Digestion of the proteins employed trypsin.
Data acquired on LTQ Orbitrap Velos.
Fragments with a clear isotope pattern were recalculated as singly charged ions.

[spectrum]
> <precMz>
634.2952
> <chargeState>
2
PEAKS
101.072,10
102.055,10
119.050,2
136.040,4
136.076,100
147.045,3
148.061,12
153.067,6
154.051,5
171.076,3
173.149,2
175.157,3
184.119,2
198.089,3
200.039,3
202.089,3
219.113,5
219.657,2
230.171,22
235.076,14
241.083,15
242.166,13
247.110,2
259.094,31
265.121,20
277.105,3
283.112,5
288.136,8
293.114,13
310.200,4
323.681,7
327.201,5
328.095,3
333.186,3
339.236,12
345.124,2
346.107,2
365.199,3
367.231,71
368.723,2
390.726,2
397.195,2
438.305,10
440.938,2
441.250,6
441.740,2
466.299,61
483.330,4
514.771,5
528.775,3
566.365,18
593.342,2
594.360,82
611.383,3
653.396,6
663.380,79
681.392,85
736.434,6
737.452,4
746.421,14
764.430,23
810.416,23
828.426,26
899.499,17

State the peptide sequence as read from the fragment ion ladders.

Precursor at m/z 634.2952 and 2+, hence neutral mass 1266.576 Da.

Reading from the N-terminal end, the b series starts at a proton (1.007):
b1 367.231: +366.224 = H with the terminal +229.16
b2 466.299: +99.068 = V
b3 594.360: +128.061 = Q
b4 681.392: +87.032 = S
b5 828.426: +147.034 = M(+15.99)
(MH+ - H2O) less the final b ion: 421.15 = a stretch of undetermined residues

Result: [TMT6plex]-HVQSM[Oxidation][421.15], incomplete where a mass is shown.

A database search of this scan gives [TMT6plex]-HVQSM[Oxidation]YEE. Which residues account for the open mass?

Gap 421.15 -> YEE (421.149)
The whole peptide comes to 1266.575 Da, against 1266.576 measured.

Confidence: very high, 99%
Fragment assignments: Q immonium = 101.072, E immonium = 102.055, Y immonium = 136.076, y_1 = 148.061, whole tag = 230.171, SM[Oxidation] internal = 235.076, y_2-H2O = 259.094, YE-CO internal = 265.121, y_2 = 277.105, YE internal = 293.114, a_1 = 339.236, b_1 = 367.231, a_2 = 438.305, b_2 = 466.299, a_3 = 566.365, b_3 = 594.360, a_4 = 653.396, b_4-H2O = 663.380, b_4 = 681.392, b_5-CH4SO = 764.430, b_5-H2O = 810.416, b_5 = 828.426